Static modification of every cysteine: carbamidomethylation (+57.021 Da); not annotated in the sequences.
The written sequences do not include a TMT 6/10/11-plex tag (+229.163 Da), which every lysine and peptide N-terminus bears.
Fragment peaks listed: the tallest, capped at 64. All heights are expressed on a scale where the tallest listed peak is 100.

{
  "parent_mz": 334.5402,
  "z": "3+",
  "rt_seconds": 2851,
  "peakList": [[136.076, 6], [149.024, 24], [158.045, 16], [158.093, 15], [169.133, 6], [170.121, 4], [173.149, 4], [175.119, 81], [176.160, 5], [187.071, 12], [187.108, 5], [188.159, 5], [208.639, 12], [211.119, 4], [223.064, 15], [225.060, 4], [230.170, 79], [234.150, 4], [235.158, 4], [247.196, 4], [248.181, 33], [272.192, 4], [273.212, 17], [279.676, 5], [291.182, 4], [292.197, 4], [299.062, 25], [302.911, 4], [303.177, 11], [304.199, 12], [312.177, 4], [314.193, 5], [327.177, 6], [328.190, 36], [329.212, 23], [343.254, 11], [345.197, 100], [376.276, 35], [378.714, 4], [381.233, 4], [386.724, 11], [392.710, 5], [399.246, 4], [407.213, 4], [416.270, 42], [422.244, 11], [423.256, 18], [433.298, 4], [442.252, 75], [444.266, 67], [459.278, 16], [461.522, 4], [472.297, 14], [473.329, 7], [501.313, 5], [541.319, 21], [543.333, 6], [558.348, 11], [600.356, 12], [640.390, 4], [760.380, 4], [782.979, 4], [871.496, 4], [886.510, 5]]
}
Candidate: DVVGRAR (fairly high); DVVGARR (very low)
These differ by one swap of neighbours.
Modifications: only the fixed ones; Elemental formula: C39[13C]4H77N14[15N]O12; Monoisotopic mass: 1000.5981 Da; Precursor error: +0.7 ppm; Share of listed intensity explained: 55%; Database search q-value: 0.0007; Residues whose order the peaks leave open: R5-A6
Peak assignments under the best match: 345.197 [b1], 175.119 [y1], 230.170 [tag ion], 442.252 [y4-NH3], 444.266 [b2], 416.270 [a2], 329.212 [y6++], 541.319 [y5-NH3], 459.278 [y4], 158.093 [y1-NH3], 600.356 [b4], 558.348 [y5], 543.333 [b3], 279.676 [y5++], 640.390 [y6-NH3]

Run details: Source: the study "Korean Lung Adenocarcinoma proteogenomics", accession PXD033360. Sample from Homo sapiens. Experimental condition: material: lung tissue; clinical group: never-smoker lung adenocarcinoma without EGFR or ALK alteration; extract: tryptic peptides, high-pH reversed-phase fraction, global proteome; fraction: 12. Proteins were proteolysed with trypsin. Note that the data were acquired on Q Exactive with HCD fragmentation.